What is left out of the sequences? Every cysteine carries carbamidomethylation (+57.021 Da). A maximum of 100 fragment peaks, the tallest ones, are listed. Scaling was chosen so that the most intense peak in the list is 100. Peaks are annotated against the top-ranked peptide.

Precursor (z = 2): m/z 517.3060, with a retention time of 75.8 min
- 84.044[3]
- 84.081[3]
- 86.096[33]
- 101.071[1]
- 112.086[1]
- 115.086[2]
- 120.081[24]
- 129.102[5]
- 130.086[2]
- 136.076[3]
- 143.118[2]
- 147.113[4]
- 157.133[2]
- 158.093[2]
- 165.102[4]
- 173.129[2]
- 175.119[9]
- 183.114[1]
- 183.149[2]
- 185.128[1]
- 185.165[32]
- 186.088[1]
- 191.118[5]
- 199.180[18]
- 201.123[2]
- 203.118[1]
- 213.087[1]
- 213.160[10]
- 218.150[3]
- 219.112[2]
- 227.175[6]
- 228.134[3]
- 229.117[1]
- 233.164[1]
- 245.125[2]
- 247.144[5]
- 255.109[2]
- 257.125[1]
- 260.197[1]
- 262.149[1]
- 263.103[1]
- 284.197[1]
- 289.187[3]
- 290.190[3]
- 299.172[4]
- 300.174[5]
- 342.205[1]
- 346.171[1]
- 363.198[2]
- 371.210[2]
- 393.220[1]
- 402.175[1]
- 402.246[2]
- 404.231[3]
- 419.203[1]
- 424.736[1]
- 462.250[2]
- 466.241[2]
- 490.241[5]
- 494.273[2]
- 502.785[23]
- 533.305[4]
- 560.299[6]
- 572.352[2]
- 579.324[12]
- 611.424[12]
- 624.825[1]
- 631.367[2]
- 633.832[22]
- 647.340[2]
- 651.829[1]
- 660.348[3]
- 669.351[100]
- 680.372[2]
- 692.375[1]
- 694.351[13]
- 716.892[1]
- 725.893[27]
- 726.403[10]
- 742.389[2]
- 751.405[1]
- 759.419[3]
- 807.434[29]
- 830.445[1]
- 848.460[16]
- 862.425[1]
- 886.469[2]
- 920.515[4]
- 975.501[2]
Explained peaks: {"imm. Q-NH3": 84.044, "imm. L/I": 86.096, "imm. Q": 101.071, "imm. R-NH3": 112.086, "imm. Y": 136.076, "y1-NH3": 158.093, "y1": 175.119, "a2": 199.180, "b2": 227.175, "int(LLD)": 342.205, "y3": 466.241, "y4": 579.324, "y5": 694.351, "y6": 807.434, "y7": 920.515}
Putative IDs:
* LLLDLQYR (firm)
PTMs: none
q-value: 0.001
From protein: Peptidyl-prolyl cis-trans isomerase (KIW84_020582, A0A9D4Y626)
Organism: Pisum sativum
Order not fixed by the main ion series: Q6-Y7
Probable co-eluting peptide: VLAFDRPAFGLTSR [z=3] - b2 213.160, y2 262.149, b3 284.197, y3 363.198, y5 533.305, y6 680.372, y7 751.405, y8 848.460

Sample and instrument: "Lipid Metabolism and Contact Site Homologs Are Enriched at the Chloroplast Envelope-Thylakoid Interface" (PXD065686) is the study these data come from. The specimen is from Lathyrus oleraceus. Recorded for this sample: material: chloroplast membrane fraction; extract: sucrose gradient membrane fraction, in-gel tryptic digest. The protease here was trypsin. Which instrument? Orbitrap Eclipse.